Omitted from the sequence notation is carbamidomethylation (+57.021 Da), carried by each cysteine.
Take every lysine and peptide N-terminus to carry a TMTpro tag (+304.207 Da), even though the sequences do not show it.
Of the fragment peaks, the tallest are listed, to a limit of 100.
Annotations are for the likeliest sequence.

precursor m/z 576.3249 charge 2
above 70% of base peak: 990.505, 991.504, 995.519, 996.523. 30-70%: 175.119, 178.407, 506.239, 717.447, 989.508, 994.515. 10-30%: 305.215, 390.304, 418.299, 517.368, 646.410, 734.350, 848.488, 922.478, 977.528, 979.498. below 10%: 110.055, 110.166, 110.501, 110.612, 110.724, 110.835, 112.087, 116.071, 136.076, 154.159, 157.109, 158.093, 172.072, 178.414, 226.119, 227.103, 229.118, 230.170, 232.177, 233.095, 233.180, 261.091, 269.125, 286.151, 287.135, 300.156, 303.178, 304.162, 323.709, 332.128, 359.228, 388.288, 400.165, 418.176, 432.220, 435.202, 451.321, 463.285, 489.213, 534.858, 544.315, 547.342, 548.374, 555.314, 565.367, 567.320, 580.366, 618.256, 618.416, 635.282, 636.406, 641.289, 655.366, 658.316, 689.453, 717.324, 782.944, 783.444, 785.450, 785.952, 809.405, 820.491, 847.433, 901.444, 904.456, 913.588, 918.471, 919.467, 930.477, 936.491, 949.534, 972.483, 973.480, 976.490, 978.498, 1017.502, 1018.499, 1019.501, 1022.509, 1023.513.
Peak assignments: y1 (175.119), y4 (506.239), b4 (717.447), b3 (646.410), b1 (418.299), y6 (734.350), b5 (848.488), b2 (517.368), whole tag (305.215), a1 (390.304), b6 (977.528), y2-NH3 (287.135), y1-NH3 (158.093), y3-NH3 (418.176), y5 (635.282), y2 (304.162), y4-NH3 (489.213), internal VEA (300.156), a4 (689.453), y3 (435.202), y6-NH3 (717.324), internal EAM (332.128), a6 (949.534), y1-H2O (157.109), a3 (618.416), y5-NH3 (618.256), precursor-H2O²⁺ (567.320), y2-H2O (286.151), R-NH3 immonium (112.087), a5 (820.491)
Leading candidate: IVEAMER (prob. 99%)
Precursor mass error: +1.0 ppm | Explained intensity: 30% | Bond coverage: 6 of 6 | Species: Homo sapiens | Cleavage: one end was not made by the enzyme | Residues whose order the peaks leave open: none

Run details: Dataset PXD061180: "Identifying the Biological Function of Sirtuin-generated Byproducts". Organism: Homo sapiens. enzyme=trypsin. The peptide ions were fragmented by HCD; the mass spectrometer was Orbitrap Fusion Lumos.